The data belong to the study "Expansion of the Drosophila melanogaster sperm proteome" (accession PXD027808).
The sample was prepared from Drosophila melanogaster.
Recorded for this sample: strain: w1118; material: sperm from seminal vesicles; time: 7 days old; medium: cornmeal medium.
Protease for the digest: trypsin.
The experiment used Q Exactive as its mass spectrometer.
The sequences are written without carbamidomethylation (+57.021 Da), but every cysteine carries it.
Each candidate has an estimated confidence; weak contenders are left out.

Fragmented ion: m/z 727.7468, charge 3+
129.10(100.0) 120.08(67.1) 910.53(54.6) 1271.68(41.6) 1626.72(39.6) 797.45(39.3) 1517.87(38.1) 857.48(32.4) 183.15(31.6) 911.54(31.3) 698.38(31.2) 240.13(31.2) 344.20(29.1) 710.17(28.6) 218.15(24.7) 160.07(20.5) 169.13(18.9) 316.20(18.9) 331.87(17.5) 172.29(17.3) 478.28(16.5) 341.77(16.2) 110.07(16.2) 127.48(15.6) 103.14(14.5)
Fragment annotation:
- y2, 218.15
- y6, 698.38
- y7, 797.45
- y15++, 857.48
- b8, 910.53
- b11, 1271.68
- y1-H2O, 129.10
- b2-H2O, 240.13
- PVF internal, 344.20
- imm H, 110.07
- imm F, 120.08
Putative peptide: KEPIPVFVFDVIVTHLEAK [good, 90%]
Modifications: none
Calculated monoisotopic mass: 2180.2245 Da
Matched intensity: 59%
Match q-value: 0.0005
Protein: GH11706p (Dmel\CG14355, Q9VFM5)
Protein's organism: Drosophila melanogaster
Order taken from the database: K1-I4, P5-V8, F9-V11, T14-E17, A18-K19